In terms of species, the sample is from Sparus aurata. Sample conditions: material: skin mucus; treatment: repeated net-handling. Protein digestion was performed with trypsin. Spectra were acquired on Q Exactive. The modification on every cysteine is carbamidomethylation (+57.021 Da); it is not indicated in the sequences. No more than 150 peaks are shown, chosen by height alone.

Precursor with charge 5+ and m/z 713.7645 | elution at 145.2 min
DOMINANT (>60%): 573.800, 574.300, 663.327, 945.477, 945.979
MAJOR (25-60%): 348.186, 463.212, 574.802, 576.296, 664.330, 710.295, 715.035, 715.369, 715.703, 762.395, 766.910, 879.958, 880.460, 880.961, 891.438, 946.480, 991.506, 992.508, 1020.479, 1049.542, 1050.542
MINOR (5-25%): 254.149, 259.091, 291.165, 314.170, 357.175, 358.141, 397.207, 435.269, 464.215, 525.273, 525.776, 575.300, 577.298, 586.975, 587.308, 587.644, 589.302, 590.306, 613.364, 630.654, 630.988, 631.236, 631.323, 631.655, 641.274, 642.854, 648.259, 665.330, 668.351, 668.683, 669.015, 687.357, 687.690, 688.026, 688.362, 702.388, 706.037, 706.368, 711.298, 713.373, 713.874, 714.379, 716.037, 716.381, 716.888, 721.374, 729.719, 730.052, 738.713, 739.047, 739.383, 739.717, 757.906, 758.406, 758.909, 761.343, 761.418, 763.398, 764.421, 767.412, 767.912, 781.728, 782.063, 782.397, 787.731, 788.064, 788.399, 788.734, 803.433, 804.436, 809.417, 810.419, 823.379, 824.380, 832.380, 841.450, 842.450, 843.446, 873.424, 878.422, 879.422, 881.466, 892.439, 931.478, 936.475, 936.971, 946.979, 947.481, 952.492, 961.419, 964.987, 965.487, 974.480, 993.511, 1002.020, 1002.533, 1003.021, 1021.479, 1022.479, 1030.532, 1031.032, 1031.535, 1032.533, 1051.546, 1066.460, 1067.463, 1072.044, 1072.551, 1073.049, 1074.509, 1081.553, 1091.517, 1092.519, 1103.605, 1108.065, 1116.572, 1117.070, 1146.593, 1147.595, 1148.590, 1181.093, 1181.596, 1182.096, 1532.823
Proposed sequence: TLGTKPIAHIDHFTPEMLGTAELAEEVSLDGSGK [0.99]
Mods: none
Chemical formula: C156H250N40O53S
Calculated monoisotopic mass: 3563.7818 Da
Precursor error: +1.2 ppm
Cleavages seen: 17 of 33
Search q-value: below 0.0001
Protein: T-complex protein 1 subunit delta (CCT4, A0A671TEU4)
Organism: Sparus aurata
Fragment assignments:
- 663.327: y7
- 945.979: b17++ isotope
- 945.477: b17++
- 879.958: b16++
- 762.395: y8
- 880.460: b16++ isotope
- 946.480: b17++ 2nd isotope
- 463.212: y5
- 1020.479: y10
- 348.186: y4
- 766.910: b14++
- 891.438: y9
- 664.330: y7 isotope
- 576.296: y6
- 880.961: b16++ 2nd isotope
- 767.412: b14++ isotope
- 1002.020: b18++
- 1181.596: b22++ isotope
- 587.308: b16+++ isotope
- 687.690: b19+++ isotope
- 763.398: y8 isotope
- 1031.032: b19++ isotope
- 1091.517: y11
- 586.975: b16+++
- 630.988: b17+++ isotope
- 1182.096: b22++ 2nd isotope
- 630.654: b17+++
- 1021.479: y10 isotope
- 946.979: b17++ 3rd isotope
- 1030.532: b19++
- 687.357: b19+++
- 892.439: y9 isotope
- 1181.093: b22++
- 757.906: b14-H2O++
- 1031.535: b19++ 2nd isotope
- 631.323: b17+++ 2nd isotope
- 758.406: b14-H2O++ isotope
- 1092.519: y11 isotope
- 788.064: b22+++ isotope
- 1072.551: b20-H2O++ isotope
- 767.912: b14++ 2nd isotope
- 1073.049: b20-H2O++ 2nd isotope
- 259.091: internal EE
- 936.475: b17-H2O++
- 314.170: internal AEL
- 668.351: b18+++
- 788.399: b22+++ 2nd isotope
- 668.683: b18+++ isotope
- 1072.044: b20-H2O++
- 254.149: b3-H2O
- 358.141: internal PEM
- 464.215: y5 isotope
- 435.269: internal IAHI
- 665.330: y7 2nd isotope
- 587.644: b16+++ 2nd isotope
- 787.731: b22+++
- 577.298: y6 isotope
- 873.424: y9-H2O
- 291.165: y3
- 936.971: b17-H2O++ isotope
- 688.026: b19+++ 2nd isotope
- 688.362: b19+++ 3rd isotope
- 1116.572: b21++
- 758.909: b14-H2O++ 2nd isotope
- 1117.070: b21++ isotope
- 881.466: b16++ 3rd isotope
- 1022.479: y10 2nd isotope
- 631.655: b17+++ 3rd isotope
- 788.734: b22+++ 3rd isotope
- 669.015: b18+++ 2nd isotope
- 642.854: b12++
- 1532.823: b14